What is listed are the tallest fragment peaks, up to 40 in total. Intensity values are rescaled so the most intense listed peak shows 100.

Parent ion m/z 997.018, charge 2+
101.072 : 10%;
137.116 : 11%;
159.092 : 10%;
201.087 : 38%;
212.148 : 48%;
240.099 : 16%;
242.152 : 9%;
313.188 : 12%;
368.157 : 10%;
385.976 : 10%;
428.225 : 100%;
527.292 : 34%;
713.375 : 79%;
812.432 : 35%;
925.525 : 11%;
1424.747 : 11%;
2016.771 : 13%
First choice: EAIQQQQNQLVWVSEGK(+8) [very likely]
Modifications: a heavy SILAC label on K17
Share of listed intensity explained: 87%
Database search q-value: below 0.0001
Neutral mass: 1992.021 Da
Stretches of unproven order: E1-A2, I3-Q9, S14-E15, G16-K17
Matched peaks: 212.148 [y2] | 428.225 [y4] | 527.292 [y5] | 713.375 [y6] | 812.432 [y7] | 925.525 [y8] | 201.087 [b2] | 137.116 [y1-H2O] | 242.152 [int. IQ] | 313.188 [int. AIQ] | 101.072 [imm. Q] | 159.092 [imm. W]

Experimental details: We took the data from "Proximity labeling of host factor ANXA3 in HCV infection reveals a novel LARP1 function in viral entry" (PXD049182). SILAC-labeled Huh7.5 cells, biotin labeling, streptavidin pull-down of mixed light/heavy lysates, SDS-PAGE and in-gel trypsin digestion; nanoAcquity C18 60 min gradient, Q Exactive DDA top15 HCD. Recorded for this sample: organism: Homo sapiens; hepatitis C virus; strain: Huh7.5; material: cell lysate streptavidin pull-down; extract: biotinylated proteins, streptavidin enrichment, in-gel trypsin digest. The protein sample was treated with trypsin for digestion. Instrument: Q Exactive (fragmentation by HCD).